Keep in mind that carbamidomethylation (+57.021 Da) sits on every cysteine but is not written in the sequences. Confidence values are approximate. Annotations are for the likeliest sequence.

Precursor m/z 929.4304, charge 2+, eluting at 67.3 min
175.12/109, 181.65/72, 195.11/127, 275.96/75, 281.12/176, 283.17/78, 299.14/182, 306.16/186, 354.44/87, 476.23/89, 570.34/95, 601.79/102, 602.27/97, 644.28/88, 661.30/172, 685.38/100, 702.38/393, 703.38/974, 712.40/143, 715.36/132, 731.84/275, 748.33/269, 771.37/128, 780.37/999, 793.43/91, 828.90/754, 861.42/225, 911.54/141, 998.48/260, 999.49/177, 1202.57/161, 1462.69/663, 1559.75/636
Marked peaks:
y1 175.12
b3-H2O 281.12
b3 299.14
y2 306.16
y10++ 601.79
int(PYGFH) 602.27
y5-NH3 644.28
y5 661.30
y12++ 731.84
y6 748.33
y13-H2O++ 771.37
y13++ 780.37
y14++ 828.90
y7 861.42
y8 998.48
y10 1202.57
y12 1462.69
y13 1559.75
Matches:
#1 NSPPPYGFHLSPEEMR - 99%
Mods: none
Calculated monoisotopic mass: 1856.8516 Da
Share of listed intensity explained: 66%
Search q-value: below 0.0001
Protein's organism: Homo sapiens

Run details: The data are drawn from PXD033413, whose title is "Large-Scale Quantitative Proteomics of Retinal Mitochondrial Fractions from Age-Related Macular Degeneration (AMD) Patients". Organism(s): Homo sapiens. Sample conditions: material: retinal pigment epithelium, organelle-enriched fraction; clinical group: no AMD (Minnesota Grading System stage 1). Protease: trypsin. What were the spectra measured on? Orbitrap Fusion Lumos.